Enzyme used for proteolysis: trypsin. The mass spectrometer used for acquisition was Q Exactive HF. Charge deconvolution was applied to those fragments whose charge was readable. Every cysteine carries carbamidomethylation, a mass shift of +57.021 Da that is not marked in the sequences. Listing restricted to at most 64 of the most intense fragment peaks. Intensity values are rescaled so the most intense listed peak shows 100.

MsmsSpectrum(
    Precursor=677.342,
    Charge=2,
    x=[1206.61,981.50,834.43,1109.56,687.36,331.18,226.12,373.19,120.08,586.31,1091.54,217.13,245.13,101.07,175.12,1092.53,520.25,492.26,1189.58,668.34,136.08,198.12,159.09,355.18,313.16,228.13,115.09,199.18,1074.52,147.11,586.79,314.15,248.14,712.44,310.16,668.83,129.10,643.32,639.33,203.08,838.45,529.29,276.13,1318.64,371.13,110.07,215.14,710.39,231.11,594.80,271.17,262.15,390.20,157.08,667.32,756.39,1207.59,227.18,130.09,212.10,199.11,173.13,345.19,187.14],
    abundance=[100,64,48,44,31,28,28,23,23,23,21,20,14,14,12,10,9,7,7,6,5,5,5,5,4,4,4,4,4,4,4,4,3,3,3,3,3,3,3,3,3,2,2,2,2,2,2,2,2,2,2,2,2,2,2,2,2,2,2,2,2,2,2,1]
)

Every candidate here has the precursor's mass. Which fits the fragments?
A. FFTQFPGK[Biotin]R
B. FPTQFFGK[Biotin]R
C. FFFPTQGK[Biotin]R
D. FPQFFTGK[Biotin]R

Answer: D (FPQFFTGK[Biotin]R). Compare the matched b and y ions: 4 for A, 6 for B, 4 for C and 12 for D.

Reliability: strong
Peak annotations: 101.07 [Q immonium]; 120.08 [F immonium]; 175.12 [y1]; 198.12 [internal PQ-CO]; 217.13 [a2]; 226.12 [internal PQ]; 245.13 [b2]; 248.14 [internal QF-CO]; 276.13 [internal QF]; 345.19 [a3]; 355.18 [b3-H2O]; 373.19 [b3]; 492.26 [a4]; 520.25 [b4]; 529.29 [y2]; 586.31 [y3]; 594.80 [y8-H2O^2+]; 639.33 [a5]; 667.32 [b5]; 668.34 [prec-H2O^2+]; 668.83 [prec-NH3^2+]; 687.36 [y4]; 834.43 [y5]; 981.50 [y6]; 1091.54 [y7-H2O]; 1092.53 [y7-NH3]; 1109.56 [y7]; 1189.58 [y8-NH3]; 1206.61 [y8]